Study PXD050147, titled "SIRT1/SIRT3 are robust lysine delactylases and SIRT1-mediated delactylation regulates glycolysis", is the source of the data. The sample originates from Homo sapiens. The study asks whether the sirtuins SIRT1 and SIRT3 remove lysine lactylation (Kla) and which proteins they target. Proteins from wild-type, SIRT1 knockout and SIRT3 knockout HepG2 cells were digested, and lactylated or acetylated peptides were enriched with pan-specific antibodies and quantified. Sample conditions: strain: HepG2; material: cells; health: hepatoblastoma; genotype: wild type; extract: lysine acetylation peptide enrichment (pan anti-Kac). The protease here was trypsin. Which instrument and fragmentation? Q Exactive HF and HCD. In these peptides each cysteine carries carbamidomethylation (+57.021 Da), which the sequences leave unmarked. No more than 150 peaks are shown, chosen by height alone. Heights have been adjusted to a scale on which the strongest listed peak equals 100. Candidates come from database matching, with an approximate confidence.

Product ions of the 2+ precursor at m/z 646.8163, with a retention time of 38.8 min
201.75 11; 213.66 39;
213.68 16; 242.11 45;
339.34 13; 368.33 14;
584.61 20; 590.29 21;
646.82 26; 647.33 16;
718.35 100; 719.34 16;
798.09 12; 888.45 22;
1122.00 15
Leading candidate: (ac)-AQYK(ac)GAASEAGR [0.90]
Elemental formula: C54H85N17O20; Theoretical neutral mass: 1291.6157 Da; Error: +1.8 ppm; Share of listed intensity explained: 53%; Precursor neutral mass: 1291.618 Da
Matched peaks: {"718.35": "y8", "242.11": "b2", "888.45": "y9", "590.29": "y6", "719.34": "y8 13C"}